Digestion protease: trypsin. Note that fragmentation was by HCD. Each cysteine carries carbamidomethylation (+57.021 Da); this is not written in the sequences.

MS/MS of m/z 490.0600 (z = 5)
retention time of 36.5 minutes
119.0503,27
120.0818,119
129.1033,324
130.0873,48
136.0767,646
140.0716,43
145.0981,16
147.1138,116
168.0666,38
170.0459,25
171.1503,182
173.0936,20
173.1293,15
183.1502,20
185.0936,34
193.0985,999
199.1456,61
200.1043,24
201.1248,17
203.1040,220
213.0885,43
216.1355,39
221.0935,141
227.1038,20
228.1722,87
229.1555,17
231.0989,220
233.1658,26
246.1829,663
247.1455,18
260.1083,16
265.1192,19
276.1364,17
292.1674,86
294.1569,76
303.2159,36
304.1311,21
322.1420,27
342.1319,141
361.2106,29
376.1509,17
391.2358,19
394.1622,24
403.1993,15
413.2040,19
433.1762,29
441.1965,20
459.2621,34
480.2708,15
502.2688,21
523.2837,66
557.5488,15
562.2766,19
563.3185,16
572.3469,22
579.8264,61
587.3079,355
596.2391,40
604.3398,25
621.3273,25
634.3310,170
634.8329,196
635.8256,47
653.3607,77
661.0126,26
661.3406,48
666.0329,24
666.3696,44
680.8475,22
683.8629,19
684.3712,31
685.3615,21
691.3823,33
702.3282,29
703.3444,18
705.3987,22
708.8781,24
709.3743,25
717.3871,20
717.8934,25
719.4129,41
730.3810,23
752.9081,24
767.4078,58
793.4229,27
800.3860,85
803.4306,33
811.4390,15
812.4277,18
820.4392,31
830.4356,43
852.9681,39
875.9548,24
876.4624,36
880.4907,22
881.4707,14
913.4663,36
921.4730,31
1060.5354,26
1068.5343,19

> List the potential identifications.
GYTEYKVTAQFISKKDPEDVK
Probability: 99%
Could also be: none close

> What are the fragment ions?
120.0818  imm(F)
129.1033  y1-H2O
130.0873  y1-NH3
136.0767  imm(Y)
145.0981  internal TA-CO
147.1138  y1
173.0936  internal TA
173.1293  internal VT-CO
185.0936  internal DP-CO
193.0985  a2
200.1043  internal AQ
201.1248  internal VT
203.1040  internal TE-CO
213.0885  internal DP
216.1355  internal SK
221.0935  b2
227.1038  internal PE
228.1722  y2-H2O
229.1555  y2-NH3
231.0989  internal TE
246.1829  y2
265.1192  internal YT
276.1364  internal QF
292.1674  internal YK
294.1569  y5 2+
304.1311  b3-H2O
322.1420  b3
342.1319  internal DPE
361.2106  y3
376.1509  internal YTE-H2O
391.2358  internal YKV
394.1622  internal YTE
433.1762  b4-H2O
459.2621  internal SKKD
523.2837  y9 2+
562.2766  b10-H2O 2+
579.8264  y10 2+
587.3079  y5
596.2391  b5-H2O
653.3607  y11 2+
666.0329  y17 3+
666.3696  y17 3+ 13C
702.3282  y6
708.8781  y12-NH3 2+
709.3743  y12-NH3 2+ 13C
717.3871  y12 2+
717.8934  y12 2+ 13C
752.9081  y13 2+
803.4306  y14 2+
812.4277  y7-H2O
830.4356  y7
852.9681  y15 2+
921.4730  b16-H2O 2+

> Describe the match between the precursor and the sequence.
Against the calculated m/z of 490.0558, the error is +8.5 ppm.

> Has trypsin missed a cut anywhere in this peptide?
3 altogether: after K6, K14 and K15.

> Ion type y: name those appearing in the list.
y1, y2, y3, y5, y6, y7, y9, y10, y11, y12, y13, y14, y15 and y17.